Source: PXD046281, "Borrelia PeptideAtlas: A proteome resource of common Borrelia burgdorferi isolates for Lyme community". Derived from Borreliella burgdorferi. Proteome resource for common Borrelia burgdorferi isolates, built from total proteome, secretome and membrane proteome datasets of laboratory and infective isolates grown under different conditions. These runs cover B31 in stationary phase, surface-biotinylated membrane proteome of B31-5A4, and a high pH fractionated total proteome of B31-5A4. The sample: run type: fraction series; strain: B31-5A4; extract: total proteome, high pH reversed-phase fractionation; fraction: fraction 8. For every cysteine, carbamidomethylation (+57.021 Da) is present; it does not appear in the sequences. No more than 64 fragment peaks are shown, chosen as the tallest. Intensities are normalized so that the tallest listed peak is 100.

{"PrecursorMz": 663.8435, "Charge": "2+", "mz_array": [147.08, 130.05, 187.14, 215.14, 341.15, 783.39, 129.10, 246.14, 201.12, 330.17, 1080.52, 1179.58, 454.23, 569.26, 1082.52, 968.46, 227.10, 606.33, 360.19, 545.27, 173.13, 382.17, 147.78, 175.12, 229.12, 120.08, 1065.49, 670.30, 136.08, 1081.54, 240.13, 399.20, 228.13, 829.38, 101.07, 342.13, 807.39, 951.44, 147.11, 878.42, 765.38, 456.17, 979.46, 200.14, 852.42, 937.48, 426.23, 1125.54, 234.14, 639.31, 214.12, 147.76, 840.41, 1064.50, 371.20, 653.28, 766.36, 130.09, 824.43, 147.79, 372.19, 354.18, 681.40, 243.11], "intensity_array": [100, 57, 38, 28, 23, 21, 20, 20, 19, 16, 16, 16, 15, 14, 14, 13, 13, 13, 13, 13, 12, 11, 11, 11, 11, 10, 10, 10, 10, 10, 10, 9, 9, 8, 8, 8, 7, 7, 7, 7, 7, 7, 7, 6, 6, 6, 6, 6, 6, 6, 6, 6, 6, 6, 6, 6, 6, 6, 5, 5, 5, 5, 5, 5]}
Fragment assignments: nothing assigned
ID: not identified
Measured neutral mass: 1325.672 Da